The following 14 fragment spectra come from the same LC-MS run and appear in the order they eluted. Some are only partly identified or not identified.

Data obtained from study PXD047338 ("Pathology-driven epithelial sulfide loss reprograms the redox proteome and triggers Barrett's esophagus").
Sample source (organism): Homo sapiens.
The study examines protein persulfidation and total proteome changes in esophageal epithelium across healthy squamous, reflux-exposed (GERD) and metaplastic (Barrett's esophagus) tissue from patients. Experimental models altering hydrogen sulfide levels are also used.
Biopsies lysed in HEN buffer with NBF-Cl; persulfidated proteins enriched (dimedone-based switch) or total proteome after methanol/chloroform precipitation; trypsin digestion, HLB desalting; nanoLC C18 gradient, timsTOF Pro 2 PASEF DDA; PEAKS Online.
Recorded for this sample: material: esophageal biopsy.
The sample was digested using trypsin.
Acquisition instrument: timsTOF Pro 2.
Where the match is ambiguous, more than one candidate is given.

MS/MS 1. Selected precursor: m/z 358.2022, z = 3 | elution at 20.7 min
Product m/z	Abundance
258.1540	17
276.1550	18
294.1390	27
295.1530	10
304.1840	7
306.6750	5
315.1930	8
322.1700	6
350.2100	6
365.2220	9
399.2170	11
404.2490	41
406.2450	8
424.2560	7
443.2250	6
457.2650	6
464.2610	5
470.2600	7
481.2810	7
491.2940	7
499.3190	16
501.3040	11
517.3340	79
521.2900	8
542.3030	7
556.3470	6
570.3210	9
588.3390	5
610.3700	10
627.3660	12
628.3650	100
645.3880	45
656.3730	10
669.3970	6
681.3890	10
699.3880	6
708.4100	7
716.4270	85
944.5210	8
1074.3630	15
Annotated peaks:
mz,ion
276.1550,y2
404.2490,y3
517.3340,y4
645.3880,y5
716.4270,y6
499.3190,y4-H2O
628.3650,y5-NH3
Putative IDs:
1. ENIAQLKEK	0.99

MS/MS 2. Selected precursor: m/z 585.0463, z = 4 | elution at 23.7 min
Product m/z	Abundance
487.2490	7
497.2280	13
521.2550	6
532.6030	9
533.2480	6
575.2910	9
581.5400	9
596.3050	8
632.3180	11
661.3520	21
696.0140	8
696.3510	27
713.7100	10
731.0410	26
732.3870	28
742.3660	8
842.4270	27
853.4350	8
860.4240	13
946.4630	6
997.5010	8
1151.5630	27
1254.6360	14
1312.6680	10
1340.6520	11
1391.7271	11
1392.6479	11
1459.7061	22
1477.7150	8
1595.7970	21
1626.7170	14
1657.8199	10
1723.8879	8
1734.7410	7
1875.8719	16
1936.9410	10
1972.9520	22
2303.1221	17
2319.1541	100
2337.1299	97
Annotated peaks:
mz,ion
661.3520,y6
732.3870,y7
997.5010,y9
1254.6360,y12
1391.7271,y13
696.3510,y13^2+
1595.7970,y15
532.6030,y15^3+
575.2910,y16^3+
742.3660,b7
946.4630,b9
1340.6520,b13
1477.7150,b14
842.4270,y8-H2O
853.4350,y16-H2O^2+
497.2280,b5-H2O
596.3050,b6-H2O
1459.7061,b14-H2O
1972.9520,b19-H2O
1312.6680,a13
Putative IDs:
1. EADKAVQGFHTGVHQAGKEAEK	0.90

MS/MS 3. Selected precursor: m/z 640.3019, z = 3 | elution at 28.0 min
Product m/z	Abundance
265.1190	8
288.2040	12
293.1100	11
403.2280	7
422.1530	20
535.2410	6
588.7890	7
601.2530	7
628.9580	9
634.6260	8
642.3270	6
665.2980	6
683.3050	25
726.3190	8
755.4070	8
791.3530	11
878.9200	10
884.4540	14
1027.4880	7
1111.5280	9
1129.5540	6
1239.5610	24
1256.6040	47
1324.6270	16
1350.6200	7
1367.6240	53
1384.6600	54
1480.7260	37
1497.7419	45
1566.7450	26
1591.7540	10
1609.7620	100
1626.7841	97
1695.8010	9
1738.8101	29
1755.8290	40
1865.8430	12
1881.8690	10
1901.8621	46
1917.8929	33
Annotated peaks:
mz,ion
1384.6600,y11
1497.7419,y12
1626.7841,y13
293.1100,b2
422.1530,b3
535.2410,b4
1367.6240,y11-NH3
1480.7260,y12-NH3
1609.7620,y13-NH3
265.1190,a2
634.6260,p-NH3^3+
Putative IDs:
1. EYEISMLNQM[Oxidation]SWLMK	0.25
2. EYEISMLNQMSWLM[Oxidation]K	0.05
3. EYEISM[Oxidation]LNQMSWLMK	0.05
Same sequence; the site is what is uncertain.

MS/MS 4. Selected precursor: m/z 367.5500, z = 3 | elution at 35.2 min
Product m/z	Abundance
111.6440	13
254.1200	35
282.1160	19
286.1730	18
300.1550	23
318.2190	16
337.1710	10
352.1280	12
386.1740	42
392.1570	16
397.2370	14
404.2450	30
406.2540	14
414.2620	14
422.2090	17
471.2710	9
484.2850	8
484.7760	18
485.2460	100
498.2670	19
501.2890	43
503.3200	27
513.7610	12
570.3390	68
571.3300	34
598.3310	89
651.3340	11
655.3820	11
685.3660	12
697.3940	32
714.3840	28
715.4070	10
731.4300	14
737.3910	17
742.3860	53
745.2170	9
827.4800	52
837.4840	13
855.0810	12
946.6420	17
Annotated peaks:
mz,ion
404.2450,y4
503.3200,y5
731.4300,y7
501.2890,y9^2+
485.2460,b4
598.3310,b5
697.3940,b6
570.3390,a5
484.2850,internal RDIV
Putative IDs:
1. VNRDIVSGLK	0.99

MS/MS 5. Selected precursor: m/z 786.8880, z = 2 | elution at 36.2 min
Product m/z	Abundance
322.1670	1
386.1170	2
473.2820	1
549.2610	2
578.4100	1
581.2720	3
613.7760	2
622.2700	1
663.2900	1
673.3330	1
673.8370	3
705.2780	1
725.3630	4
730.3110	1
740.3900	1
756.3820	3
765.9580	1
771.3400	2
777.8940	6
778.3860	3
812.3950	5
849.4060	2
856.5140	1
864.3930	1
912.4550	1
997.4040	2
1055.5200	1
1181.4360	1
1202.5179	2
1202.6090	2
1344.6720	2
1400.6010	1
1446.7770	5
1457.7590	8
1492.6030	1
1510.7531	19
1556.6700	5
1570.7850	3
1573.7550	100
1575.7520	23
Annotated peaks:
mz,ion
473.2820,y4
725.3630,y6
812.3950,y7
1055.5200,y9
1202.6090,y10
1344.6720,y12
1457.7590,y13
777.8940,p-H2O^2+
778.3860,p-NH3^2+
Putative IDs:
1. DLAAFDKSHDQAVR	0.90

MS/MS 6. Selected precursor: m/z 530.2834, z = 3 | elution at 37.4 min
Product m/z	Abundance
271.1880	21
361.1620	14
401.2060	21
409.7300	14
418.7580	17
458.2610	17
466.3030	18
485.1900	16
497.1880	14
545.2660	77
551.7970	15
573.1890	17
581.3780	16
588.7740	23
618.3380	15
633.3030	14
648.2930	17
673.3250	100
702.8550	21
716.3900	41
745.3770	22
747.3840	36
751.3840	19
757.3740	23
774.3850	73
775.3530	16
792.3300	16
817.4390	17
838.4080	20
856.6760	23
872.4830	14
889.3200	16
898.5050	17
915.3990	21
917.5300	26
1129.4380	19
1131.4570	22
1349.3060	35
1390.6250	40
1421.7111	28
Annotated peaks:
mz,ion
545.2660,y5
673.3250,y6
774.3850,y7
745.3770,y13^2+
716.3900,b6
898.5050,b8-H2O
Putative IDs:
1. VKEIVM[Oxidation]VTQGPSER	0.90

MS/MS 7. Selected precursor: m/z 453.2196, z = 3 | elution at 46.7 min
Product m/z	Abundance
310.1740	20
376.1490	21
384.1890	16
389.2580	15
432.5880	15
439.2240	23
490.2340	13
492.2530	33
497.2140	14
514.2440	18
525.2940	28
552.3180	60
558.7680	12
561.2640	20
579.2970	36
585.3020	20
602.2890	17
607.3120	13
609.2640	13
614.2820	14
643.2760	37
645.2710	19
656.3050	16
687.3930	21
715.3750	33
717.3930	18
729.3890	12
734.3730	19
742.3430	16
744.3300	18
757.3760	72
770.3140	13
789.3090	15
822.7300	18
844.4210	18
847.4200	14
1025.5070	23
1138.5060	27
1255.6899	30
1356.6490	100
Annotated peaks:
mz,ion
310.1740,y2
643.2760,y5
389.2580,b3
552.3180,b4
715.3750,b5
844.4210,b6
497.2140,y4-NH3
742.3430,y6-CH4SO
789.3090,y6-NH3
Putative IDs:
1. KFLYYEM[Oxidation]GYK	0.99

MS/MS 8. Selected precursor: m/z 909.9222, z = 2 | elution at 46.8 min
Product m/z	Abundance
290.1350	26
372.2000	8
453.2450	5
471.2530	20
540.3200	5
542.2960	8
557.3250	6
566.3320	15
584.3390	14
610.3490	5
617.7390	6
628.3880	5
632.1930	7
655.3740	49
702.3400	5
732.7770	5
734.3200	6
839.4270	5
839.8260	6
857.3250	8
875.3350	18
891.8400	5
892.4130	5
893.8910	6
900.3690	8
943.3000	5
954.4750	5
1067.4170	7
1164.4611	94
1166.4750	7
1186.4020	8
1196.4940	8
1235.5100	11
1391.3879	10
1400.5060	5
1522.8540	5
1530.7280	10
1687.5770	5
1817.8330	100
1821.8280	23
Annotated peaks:
mz,ion
290.1350,y3
1067.4170,y11
1164.4611,y12
1235.5100,y13
471.2530,b6
584.3390,b7
655.3740,b8
954.4750,b11
453.2450,b6-H2O
566.3320,b7-H2O
Putative IDs:
1. GATAAVLAPDSSNASSEPSS	0.90

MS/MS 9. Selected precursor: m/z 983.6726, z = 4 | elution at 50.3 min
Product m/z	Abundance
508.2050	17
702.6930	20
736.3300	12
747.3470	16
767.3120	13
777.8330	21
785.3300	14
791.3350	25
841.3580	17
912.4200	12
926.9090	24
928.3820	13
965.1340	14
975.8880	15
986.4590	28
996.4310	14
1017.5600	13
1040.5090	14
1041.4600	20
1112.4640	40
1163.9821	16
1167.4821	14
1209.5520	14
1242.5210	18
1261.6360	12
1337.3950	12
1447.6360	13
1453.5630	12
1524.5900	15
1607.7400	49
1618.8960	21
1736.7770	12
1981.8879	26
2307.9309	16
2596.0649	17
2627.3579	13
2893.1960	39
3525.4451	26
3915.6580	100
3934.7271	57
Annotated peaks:
mz,ion
508.2050,b5
912.4200,b9
1041.4600,b10
1209.5520,b12
791.3350,b15^2+
1167.4821,y22-NH3^2+
2307.9309,b21-H2O
Putative IDs:
1. TAM[Oxidation]STPHVAEPAENEQDEQDENGAEASADLRADAM[Oxidation]AK	0.60

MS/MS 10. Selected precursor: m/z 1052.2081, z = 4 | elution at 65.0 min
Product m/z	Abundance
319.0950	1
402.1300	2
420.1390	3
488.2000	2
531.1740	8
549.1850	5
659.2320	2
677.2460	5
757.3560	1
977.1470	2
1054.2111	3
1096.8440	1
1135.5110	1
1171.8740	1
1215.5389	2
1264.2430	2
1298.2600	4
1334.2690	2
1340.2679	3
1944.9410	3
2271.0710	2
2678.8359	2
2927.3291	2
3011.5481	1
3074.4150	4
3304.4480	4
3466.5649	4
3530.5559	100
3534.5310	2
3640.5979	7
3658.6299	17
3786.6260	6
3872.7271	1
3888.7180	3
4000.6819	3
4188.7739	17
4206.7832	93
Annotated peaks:
mz,ion
1135.5110,y19^2+
757.3560,y19^3+
3786.6260,y32
319.0950,b2
420.1390,b3
549.1850,b4
677.2460,b5
3640.5979,y31-NH3
402.1300,b3-H2O
531.1740,b4-H2O
659.2320,b5-H2O
Putative IDs:
1. [Acetyl]-M[Oxidation]ETEQPEETFPNTETNGEFGKRPAEDM[Oxidation]EEEQAFKR	0.60

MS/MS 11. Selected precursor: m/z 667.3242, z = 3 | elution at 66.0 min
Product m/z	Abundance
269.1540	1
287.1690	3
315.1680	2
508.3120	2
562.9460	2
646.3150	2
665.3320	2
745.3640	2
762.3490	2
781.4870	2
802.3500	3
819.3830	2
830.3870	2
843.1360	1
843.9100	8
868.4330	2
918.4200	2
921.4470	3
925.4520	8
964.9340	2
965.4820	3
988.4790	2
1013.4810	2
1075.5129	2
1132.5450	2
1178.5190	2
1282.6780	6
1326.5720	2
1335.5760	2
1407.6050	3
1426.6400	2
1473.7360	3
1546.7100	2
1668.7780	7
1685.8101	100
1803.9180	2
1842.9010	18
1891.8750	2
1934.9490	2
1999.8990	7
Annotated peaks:
mz,ion
925.4520,y8
1685.8101,y14
315.1680,b3
1075.5129,b9
1668.7780,y14-NH3
287.1690,a3
Putative IDs:
1. INSSWEKETPGERSHSR	0.25

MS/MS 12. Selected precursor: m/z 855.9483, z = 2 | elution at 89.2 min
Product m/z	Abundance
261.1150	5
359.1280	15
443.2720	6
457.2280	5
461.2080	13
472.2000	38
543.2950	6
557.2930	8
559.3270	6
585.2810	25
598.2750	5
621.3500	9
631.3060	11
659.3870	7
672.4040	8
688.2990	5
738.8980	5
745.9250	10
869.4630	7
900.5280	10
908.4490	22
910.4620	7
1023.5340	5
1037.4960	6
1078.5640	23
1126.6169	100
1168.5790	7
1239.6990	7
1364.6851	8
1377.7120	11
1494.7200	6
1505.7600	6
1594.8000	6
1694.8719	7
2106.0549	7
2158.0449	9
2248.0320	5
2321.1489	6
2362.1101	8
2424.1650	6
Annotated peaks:
mz,ion
659.3870,y6
900.5280,y8
1126.6169,y10
1239.6990,y11
472.2000,b4
585.2810,b5
557.2930,a5
Putative IDs:
1. EDNLIPEQINASIVR	0.90
Looks chimeric with: M[Oxidation]ALEGIGIGSGQLGFSR (2+, m/z 854.94): b4 461.2080, b6 631.3060, y9 908.4490, y11 1078.5640, y14 1377.7120

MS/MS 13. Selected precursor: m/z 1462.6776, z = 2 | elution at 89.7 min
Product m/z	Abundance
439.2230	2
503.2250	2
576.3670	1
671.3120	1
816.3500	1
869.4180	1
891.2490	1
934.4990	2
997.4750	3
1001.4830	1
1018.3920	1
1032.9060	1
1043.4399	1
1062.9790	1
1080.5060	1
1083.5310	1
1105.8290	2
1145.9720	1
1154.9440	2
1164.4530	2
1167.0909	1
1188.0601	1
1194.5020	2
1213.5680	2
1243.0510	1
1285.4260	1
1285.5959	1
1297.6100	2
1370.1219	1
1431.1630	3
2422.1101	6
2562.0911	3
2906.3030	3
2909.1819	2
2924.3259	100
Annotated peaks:
mz,ion
2422.1101,y23
503.2250,b5
671.3120,b7
869.4180,b9
997.4750,b11
2924.3259,p
Putative IDs:
1. M[Oxidation]GQAVPAPTGAPPGGQPDYSAAWAEYYR	0.60

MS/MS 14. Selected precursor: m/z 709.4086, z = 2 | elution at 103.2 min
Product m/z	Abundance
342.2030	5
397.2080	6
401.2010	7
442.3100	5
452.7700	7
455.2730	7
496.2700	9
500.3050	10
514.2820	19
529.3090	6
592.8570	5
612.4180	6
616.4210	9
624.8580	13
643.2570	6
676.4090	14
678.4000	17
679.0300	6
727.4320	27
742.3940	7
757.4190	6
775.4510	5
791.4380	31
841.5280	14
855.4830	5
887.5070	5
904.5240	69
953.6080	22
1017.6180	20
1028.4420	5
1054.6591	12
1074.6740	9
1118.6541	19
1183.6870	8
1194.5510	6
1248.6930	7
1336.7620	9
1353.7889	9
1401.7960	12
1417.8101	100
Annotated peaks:
mz,ion
676.4090,y5
791.4380,y6
904.5240,y7
452.7700,y7^2+
1017.6180,y8
1118.6541,y9
401.2010,b4
514.2820,b5
742.3940,b7
855.4830,b8
612.4180,y5-CH4SO
887.5070,y7-NH3
953.6080,y8-CH4SO
500.3050,y8-H2O^2+
1054.6591,y9-CH4SO
496.2700,b5-H2O
1417.8101,p
342.2030,internal LLD
Putative IDs:
1. AVETLLDLIM[Oxidation]KR	0.99